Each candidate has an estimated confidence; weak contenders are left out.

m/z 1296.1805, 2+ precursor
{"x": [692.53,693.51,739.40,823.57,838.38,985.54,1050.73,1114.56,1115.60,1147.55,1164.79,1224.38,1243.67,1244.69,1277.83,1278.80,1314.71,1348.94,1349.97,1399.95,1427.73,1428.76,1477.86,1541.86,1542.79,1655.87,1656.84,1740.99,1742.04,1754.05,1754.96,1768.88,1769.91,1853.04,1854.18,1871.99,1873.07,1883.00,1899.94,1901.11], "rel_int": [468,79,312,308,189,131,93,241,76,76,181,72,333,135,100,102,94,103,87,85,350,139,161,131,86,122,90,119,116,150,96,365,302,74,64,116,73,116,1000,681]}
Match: SGR[Label:13C(6)15N(4)]DALEVFEEAINNIMPVLEVK[Label:13C(6)15N(2)] (prob. 99%)
Modifications: a heavy SILAC label on R3 and a heavy SILAC label on K23
Formula: C101[13C]12H185N23[15N]6O37S
Intensity explained: 94%
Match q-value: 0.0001
Protein match: Small ribosomal subunit protein uS7 (rpsG, A6QEJ8)
Position in protein: 54-76
Observed mass: 2590.346 Da
Peak annotations: 692.53: y6, 693.51: y6 isotope, 739.40: b7, 823.57: y7, 838.38: b8, 985.54: b9, 1050.73: y9, 1114.56: b10, 1115.60: b10 isotope, 1147.55: y10-NH3, 1164.79: y10, 1224.38: y21^2, 1243.67: b11, 1244.69: b11 isotope, 1277.83: y11, 1314.71: b12, 1348.94: y12, 1349.97: y12 isotope, 1427.73: b13, 1428.76: b13 isotope, 1477.86: y13, 1541.86: b14, 1542.79: b14 isotope, 1655.87: b15, 1656.84: b15 isotope, 1754.05: y15, 1754.96: y15 isotope, 1768.88: b16, 1769.91: b16 isotope, 1853.04: y16, 1854.18: y16 isotope, 1871.99: a17, 1883.00: b17-NH3, 1899.94: b17, 1901.11: b17 isotope

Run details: The sample analysed here came from Staphylococcus aureus subsp. aureus str. Newman. Proteolysis: trypsin. Fragmentation type: CID. The fragment scans are low resolution (about ±0.5 m/z).